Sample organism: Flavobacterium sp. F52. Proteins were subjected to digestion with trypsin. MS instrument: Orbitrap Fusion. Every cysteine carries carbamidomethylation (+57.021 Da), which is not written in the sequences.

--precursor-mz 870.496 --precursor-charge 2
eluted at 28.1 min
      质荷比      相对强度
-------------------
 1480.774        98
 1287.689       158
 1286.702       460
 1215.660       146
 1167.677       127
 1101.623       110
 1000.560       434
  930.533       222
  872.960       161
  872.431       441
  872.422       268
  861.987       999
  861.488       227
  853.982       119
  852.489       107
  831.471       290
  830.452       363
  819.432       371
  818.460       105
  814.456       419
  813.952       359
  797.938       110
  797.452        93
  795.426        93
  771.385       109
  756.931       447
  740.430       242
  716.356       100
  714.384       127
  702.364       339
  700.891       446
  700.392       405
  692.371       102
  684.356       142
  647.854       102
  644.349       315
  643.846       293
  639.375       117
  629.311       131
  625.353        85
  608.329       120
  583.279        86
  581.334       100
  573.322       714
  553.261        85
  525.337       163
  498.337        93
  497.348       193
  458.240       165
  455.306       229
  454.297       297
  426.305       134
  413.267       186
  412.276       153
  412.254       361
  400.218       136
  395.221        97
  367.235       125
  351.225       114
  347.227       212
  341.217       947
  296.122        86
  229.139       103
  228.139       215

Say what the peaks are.
y3 (347.227) | y5 (573.322) | y6 (702.364) | y7 (830.452) | y9 (1000.560) | y10 (1101.623) | y11 (1215.660) | y11^2 (608.329) | y12 (1286.702) | y12^2 (643.846) | y13^2 (700.392) | y14^2 (756.931) | y15^2 (813.952) | b3 (341.217) | b4 (454.297) | b5 (525.337) | b6 (639.375) | b7 (740.430) | b11 (1167.677) | b14 (1480.774) | b15^2 (797.452) | y6-H2O (684.356) | a4 (426.305) | prec-H2O^2 (861.488) | prec-NH3^2 (861.987) | internal IANT (400.218) | internal NIIA (412.254) | y12^2 iso1 (644.349) | y13^2 iso1 (700.891) | y15^2 iso1 (814.456)

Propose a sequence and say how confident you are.
  INIIANTAVKEPESLK, probability 99%